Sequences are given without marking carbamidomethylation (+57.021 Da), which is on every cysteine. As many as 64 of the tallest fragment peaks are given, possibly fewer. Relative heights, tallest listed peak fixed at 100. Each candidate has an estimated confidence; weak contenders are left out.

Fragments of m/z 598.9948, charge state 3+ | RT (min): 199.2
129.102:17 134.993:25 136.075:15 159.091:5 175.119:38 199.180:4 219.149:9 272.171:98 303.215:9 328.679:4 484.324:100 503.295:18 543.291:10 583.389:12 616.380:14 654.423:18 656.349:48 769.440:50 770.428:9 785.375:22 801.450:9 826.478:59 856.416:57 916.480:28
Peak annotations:
175.119: y1
484.324: y4
583.389: y5
654.423: y6
826.478: y8
785.375: b7
856.416: b8
Candidate sequences:
#1 DAERLAEALGDAVPLVR [99%]
PTMs: none | Molecular formula: C77H131N23O26 | Cleavages seen: 7 of 16 | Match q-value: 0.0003 | Protein's organism: Pseudomonas putida | Order not fixed by the main ion series: D1-E7, G10-D11, P14-V16

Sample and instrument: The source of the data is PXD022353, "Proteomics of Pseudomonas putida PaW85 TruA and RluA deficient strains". Sample origin: Pseudomonas putida KT2440. Recorded for this sample: strain: PaW85 (KT2440 isogenic); material: whole cells; genotype: wild type; medium: M9 glucose + casamino acids; time: mid-log phase. Proteins were cut into peptides with trypsin. The experiment used LTQ Orbitrap XL as its mass spectrometer.